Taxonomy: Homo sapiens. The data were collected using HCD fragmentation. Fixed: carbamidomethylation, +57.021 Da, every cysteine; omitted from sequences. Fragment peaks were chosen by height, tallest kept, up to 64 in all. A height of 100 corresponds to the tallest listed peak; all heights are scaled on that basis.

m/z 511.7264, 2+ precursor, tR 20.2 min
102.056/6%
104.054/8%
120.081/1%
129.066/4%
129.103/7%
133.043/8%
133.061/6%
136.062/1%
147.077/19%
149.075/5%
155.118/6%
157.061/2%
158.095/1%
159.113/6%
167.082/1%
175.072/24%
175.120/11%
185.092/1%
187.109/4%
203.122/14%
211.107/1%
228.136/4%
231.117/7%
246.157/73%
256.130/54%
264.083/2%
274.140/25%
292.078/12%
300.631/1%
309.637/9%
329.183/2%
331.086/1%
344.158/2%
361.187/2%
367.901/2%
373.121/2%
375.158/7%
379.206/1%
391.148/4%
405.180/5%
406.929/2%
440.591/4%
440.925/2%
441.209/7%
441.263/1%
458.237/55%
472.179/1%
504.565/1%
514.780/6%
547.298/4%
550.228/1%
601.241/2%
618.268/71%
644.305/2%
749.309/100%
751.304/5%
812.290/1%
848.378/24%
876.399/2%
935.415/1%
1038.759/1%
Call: SSVMCPDAR (confident)
Mods: only the fixed ones; Molecular formula: C39H67N13O15S2; Intensity explained: 87%; Cleavages seen: 8 of 8; From protein: Progranulin (GRN, P28799); Organism: Homo sapiens; Measured neutral mass: 1021.438 Da; Order not shown by the fragments: none
Assigned peaks: {"y1 +R": 175.12, "y2 +A": 246.16, "y3 +D": 361.19, "y4 +P": 458.24, "y5 +C": 618.27, "y5(2+)": 309.64, "y6 +M": 749.31, "y6(2+)": 375.16, "y7 +V": 848.38, "y8 +S": 935.42, "b2 +SS": 175.07, "b3 +V": 274.14, "b4 +M": 405.18, "y1-NH3": 158.10, "y3-NH3": 344.16, "y4-NH3": 441.21, "y5-NH3": 601.24, "y5-H2O(2+)": 300.63, "b2-H2O": 157.06, "b3-H2O": 256.13, "a2": 147.08, "int SV-CO": 159.11, "int SV": 187.11, "int VM-CO": 203.12, "int VM": 231.12, "int MC-CO": 264.08, "int MC": 292.08, "int CPD": 373.12, "int VMC": 391.15, "imm M": 104.05, "imm C(cam)": 133.04}